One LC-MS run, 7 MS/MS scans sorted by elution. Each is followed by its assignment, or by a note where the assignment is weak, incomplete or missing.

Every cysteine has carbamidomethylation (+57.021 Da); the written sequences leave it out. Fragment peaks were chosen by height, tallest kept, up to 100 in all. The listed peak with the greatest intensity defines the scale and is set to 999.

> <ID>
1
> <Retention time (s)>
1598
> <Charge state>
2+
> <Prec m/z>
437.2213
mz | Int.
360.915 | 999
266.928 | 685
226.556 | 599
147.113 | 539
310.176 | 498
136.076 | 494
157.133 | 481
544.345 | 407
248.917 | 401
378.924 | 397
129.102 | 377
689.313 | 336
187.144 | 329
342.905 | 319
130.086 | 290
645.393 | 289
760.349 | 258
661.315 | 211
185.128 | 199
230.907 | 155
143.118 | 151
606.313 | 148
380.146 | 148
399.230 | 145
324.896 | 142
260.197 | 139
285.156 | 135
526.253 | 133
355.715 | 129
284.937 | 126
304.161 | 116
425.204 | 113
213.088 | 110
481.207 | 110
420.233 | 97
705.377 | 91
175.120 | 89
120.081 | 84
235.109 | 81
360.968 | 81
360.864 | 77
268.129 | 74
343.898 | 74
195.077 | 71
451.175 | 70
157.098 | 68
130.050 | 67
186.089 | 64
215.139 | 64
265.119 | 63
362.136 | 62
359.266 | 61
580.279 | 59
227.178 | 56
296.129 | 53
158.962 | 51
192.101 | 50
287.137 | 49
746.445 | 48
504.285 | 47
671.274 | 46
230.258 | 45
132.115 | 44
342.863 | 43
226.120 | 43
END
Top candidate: LAYTDYK
Chance of being right: 99%
Competing matches: none close
Mass error: +0.1 ppm
Share of listed intensity explained: 33%
Fragment annotation: 147.11 y1, 310.18 y2, 425.20 y3, 526.25 y4, 689.31 y5, 760.35 y6, 185.13 b2, 129.10 y1-H2O, 130.09 y1-NH3, 157.13 a2, 362.14 int YTD-H2O, 380.15 int YTD, 136.08 immonium Y

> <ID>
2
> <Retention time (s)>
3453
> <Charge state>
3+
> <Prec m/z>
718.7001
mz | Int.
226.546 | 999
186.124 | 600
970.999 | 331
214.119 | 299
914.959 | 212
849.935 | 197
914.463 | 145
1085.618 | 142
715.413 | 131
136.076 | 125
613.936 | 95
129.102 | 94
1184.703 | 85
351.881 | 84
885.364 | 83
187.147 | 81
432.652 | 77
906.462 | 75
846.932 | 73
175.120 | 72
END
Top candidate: NVLEMESHEEKIQDIIAR
Chance of being right: 90%
Competing matches: none close
Mass error: -0.1 ppm
Share of listed intensity explained: 50%
Fragment annotation: 175.12 y1, 715.41 y6, 849.94 y14++, 914.46 y15++, 971.00 y16++, 214.12 b2, 186.12 a2, 914.96 y15++ 13C

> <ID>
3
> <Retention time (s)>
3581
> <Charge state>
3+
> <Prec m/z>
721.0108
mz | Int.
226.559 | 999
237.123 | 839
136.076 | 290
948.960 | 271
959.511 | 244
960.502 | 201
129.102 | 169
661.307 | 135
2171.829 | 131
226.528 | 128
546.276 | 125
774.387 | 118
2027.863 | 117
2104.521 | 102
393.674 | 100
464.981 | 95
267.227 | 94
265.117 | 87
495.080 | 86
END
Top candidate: TYTGGTSEEYLGKIDWQGR
Chance of being right: 90%
Competing matches: none close
Mass error: -0.8 ppm
Share of listed intensity explained: 49%
Fragment annotation: 546.28 y4, 661.31 y5, 774.39 y6, 959.51 y8, 948.96 y17++, 265.12 b2, 237.12 a2, 136.08 immonium Y

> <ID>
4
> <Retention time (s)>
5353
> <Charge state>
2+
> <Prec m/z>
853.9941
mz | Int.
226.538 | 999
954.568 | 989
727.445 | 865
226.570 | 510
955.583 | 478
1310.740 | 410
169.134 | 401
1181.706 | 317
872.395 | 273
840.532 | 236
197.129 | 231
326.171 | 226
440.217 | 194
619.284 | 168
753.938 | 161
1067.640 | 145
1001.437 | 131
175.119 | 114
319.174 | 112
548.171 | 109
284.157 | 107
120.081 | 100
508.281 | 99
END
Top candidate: LSPVENINLPAALLSR
Chance of being right: 99%
Competing matches: none close
Mass error: +0.6 ppm
Share of listed intensity explained: 59%
Fragment annotation: 175.12 y1, 727.45 y7, 840.53 y8, 954.57 y9, 1067.64 y10, 1181.71 y11, 1310.74 y12, 753.94 y14++, 508.28 b5-H2O, 169.13 int PV-CO, 197.13 int PV, 326.17 int PVE, 440.22 int PVEN

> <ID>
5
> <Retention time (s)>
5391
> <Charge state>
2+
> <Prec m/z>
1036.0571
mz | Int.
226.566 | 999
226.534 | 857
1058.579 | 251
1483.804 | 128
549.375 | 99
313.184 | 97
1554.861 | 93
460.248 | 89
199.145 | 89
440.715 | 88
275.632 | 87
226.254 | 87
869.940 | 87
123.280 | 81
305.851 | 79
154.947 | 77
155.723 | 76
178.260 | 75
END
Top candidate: VVNFGAGPSALPVSVLEEASK
Chance of being right: 90%
Competing matches: none close
Mass error: -0.0 ppm
Share of listed intensity explained: 22%
Fragment annotation: 1058.58 y10, 1483.80 y15, 1554.86 y16, 199.15 b2, 313.18 b3, 460.25 b4

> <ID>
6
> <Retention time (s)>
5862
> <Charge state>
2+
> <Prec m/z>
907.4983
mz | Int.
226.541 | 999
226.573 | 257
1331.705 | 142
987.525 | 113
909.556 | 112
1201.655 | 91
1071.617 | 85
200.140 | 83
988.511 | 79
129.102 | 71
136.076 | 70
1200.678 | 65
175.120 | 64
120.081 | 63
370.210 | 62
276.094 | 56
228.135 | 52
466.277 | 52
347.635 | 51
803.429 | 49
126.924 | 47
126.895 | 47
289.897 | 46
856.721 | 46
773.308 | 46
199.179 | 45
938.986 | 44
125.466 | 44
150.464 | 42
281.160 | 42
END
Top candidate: QVAALMEYPPLVDLVR
Chance of being right: 90%
Competing matches: none close
Mass error: +0.7 ppm
Share of listed intensity explained: 22%
Fragment annotation: 175.12 y1, 1071.62 y9, 1200.68 y10, 1331.71 y11, 228.14 b2, 370.21 b4, 281.16 b3-H2O, 200.14 a2, 136.08 immonium Y

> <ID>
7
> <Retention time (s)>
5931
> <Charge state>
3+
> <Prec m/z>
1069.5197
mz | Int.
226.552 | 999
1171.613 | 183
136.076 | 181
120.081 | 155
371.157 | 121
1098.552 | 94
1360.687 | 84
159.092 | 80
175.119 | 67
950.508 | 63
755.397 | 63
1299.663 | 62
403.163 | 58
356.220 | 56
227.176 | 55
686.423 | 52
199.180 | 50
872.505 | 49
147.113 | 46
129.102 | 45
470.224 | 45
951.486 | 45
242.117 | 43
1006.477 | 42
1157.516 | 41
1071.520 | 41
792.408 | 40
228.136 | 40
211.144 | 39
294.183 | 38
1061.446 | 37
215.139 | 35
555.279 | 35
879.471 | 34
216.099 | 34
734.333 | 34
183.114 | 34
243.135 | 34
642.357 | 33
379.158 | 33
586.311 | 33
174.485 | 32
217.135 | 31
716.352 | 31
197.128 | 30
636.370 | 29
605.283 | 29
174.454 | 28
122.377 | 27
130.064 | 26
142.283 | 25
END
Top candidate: VTEQLTTPESVAADEFDYLFAENGLTAFK
Chance of being right: 60%
Competing matches: none close
Fragment annotation: 147.11 y1, 294.18 y2, 183.11 y3++, 636.37 y6, 879.47 y8, 950.51 y9, 129.10 y1-H2O, 755.40 b7-H2O, 120.08 immonium F, 136.08 immonium Y

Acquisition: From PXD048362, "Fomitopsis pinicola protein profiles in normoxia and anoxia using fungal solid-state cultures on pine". Sample organism: Fomitopsis pinicola. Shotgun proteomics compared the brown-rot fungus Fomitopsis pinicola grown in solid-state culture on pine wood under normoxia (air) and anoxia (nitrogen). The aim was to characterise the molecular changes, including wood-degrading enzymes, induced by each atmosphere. Proteins were proteolysed with trypsin. The spectra were recorded on Orbitrap Exploris 480.